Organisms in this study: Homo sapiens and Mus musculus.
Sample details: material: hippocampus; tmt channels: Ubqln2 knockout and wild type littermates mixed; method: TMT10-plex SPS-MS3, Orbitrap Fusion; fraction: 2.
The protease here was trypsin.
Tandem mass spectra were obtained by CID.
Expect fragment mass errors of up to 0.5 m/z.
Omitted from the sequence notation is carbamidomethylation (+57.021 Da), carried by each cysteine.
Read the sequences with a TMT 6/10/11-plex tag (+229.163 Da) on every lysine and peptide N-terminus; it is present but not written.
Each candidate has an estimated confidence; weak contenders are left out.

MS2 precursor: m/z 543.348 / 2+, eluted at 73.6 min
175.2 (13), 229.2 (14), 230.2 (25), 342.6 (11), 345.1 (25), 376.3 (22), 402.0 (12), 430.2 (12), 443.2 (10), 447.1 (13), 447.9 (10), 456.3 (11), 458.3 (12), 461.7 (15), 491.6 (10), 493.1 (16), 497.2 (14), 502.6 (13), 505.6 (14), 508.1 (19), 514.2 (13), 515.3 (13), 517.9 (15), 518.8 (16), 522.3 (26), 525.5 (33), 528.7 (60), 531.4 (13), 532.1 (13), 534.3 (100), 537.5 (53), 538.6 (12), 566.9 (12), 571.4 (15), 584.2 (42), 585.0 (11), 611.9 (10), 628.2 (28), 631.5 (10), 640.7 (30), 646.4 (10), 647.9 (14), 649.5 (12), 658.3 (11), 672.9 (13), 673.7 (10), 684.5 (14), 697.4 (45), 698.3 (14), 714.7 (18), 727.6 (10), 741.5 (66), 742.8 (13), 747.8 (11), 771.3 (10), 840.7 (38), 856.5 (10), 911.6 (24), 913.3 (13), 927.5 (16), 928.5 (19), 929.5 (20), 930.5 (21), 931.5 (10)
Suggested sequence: DLLLGVAR, confident
Formula: C46[13C]4H89N12[15N]O13 | Monoisotopic mass: 1084.6807 Da | Share of listed intensity explained: 26% | Bond coverage: 6 of 7 | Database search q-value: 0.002 | From protein: Centrosomal protein of 120 kDa (Cep120, Q7TSG1) | Residues: 546-553
Peaks accounted for:
175.2  y1
229.2  y2-NH3
345.1  b1 or y3
430.2  a2
458.3  b2
534.3  prec-H2O^2
571.4  b3
684.5  b4
741.5  y7
840.7  b6
911.6  b7